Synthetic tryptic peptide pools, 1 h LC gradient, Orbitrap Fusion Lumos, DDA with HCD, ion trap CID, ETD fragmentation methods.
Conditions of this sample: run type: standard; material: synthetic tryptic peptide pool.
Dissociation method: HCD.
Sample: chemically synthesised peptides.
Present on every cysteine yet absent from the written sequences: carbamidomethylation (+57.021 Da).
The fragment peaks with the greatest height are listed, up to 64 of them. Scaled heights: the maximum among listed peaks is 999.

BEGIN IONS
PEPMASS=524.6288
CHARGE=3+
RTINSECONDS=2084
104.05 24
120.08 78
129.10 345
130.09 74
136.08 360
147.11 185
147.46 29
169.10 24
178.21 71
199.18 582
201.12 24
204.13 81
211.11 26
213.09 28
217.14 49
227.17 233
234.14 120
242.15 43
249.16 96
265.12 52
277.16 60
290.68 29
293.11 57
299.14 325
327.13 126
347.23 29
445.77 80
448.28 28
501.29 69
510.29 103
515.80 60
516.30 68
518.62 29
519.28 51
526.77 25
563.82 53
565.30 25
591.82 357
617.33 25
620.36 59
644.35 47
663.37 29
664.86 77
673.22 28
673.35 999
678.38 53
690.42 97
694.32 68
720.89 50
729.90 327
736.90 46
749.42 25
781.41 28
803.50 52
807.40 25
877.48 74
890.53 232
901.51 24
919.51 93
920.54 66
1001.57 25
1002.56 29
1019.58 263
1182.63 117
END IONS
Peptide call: ILYYESLNKTLSK 99%
Backbone bonds with an ion: 11 of 12; Measured neutral mass: 1570.865 Da; Termini: one end was not made by the enzyme
Ions assigned: y1-H2O = 129.10 | y1-NH3 = 130.09 | immonium Y = 136.08 | y1 = 147.11 | a2 = 199.18 | int(SL) = 201.12 | b2 = 227.17 | y2 = 234.14 | int(LY-CO) = 249.16 | int(YE-CO) = 265.12 | int(LY) = 277.16 | int(YE) = 293.11 | int(YY-CO) = 299.14 | int(YY) = 327.13 | y3 = 347.23 | y8^2+ = 445.77 | y4 = 448.28 | y9-H2O^2+ = 501.29 | y9^2+ = 510.29 | prec-H2O^3+ = 518.62 | y10^2+ = 591.82 | y11^2+ = 673.35 | y6 = 690.42 | y12-H2O^2+ = 720.89 | y12^2+ = 729.90 | y7 = 803.50 | y8 = 890.53 | y9-H2O = 1001.57 | y9-NH3 = 1002.56 | y9 = 1019.58 | y10 = 1182.63